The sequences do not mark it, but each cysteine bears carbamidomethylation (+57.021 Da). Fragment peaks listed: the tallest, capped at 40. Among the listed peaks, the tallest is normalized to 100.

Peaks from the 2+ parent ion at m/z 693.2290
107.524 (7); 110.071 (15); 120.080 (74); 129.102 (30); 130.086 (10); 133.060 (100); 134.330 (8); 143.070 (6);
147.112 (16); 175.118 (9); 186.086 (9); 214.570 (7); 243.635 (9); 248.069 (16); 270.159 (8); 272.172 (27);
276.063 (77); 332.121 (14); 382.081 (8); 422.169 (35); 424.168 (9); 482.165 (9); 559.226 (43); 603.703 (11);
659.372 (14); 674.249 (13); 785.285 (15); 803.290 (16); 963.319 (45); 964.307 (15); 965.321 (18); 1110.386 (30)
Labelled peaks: y_1+ +K (147.112), y_3+ +CD (422.169), y_4+ +H (559.226), y_5+ +D (674.249), y_6+ +E (803.290), y_7+ +C (963.319), y_7++ (482.165), y_8+ +F (1110.386), b_2+ +DC (276.063), y_1-H2O+ (129.102), y_1-NH3+ (130.086), y_6-H2O+ (785.285), a_2+ (248.069), imm(H) (110.071), imm(F) (120.080)
Assignment: DCFCEDHCDK
Probability: 99%
Mods: only the fixed ones; Molecular formula: C53H76N16O22S3; Calculated mass: 1384.4482 Da; Protein: DNA-directed RNA polymerase II subunit RPB3 (RPB3, P16370); Location: 85-94; Order not fixed by the main ion series: D1-C2, C8-D9

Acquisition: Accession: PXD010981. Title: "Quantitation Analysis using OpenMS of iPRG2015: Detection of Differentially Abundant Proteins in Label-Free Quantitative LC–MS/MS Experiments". In terms of species, the sample is from Saccharomyces cerevisiae. Yeast tryptic digest (200 ng) spiked with six protein digests; reduced, iodoacetamide-alkylated, trypsin digested; 110 min C18 nanoLC gradient on Easy-nLC 1000; Q Exactive DDA top-10 HCD, profile mode. Conditions of this sample: strain: S288c (ATCC 204508); material: tryptic digest of whole cells with spiked-in protein digests; spike-in mixture: sample 1. Proteins were cut into peptides with trypsin. For these measurements the instrument was Q Exactive and fragmentation was done by HCD.